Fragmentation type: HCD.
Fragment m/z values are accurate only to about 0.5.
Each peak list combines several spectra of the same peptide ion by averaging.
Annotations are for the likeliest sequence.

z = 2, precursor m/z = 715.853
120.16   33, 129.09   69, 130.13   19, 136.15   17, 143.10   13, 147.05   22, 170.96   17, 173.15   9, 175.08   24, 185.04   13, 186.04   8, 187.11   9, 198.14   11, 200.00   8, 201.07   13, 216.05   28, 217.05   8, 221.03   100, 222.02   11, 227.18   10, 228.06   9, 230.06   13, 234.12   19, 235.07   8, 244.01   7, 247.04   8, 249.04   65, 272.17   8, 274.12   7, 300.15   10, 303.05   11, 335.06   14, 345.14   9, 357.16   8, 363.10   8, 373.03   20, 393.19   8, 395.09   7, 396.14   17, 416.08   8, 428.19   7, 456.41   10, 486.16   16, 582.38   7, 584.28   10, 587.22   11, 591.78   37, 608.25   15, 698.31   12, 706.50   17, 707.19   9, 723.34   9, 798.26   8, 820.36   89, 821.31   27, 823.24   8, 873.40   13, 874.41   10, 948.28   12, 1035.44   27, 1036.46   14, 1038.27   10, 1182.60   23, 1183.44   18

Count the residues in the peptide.
The peptide has 12 residues.

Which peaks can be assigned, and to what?
147.05: y1 +K
234.12: y2 +S
335.06: y3 +T
608.25: y5 +C[Carbamidomethyl]L
723.34: y6 +D
820.36: y7 +P
1035.44: y9 +SK
1182.60: y10 +F
591.78: y10^2+
249.04: b2 +TF
396.14: b3 +F
823.24: b7
129.09: y1-18
216.05: y2-18
221.03: a2
120.16: Imm-F
821.31: y7 isotope
1036.46: y9 isotope
1183.44: y10 isotope

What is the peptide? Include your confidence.
TFFSKPDC[Carbamidomethyl]LTSK
Estimated probability: 99%

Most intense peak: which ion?
The signal at m/z 221.03 corresponds to a2, namely the first 2 residues (TF), charge 1+, minus CO.

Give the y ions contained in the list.
y1, y2, y3, y5, y6, y7, y9 and y10.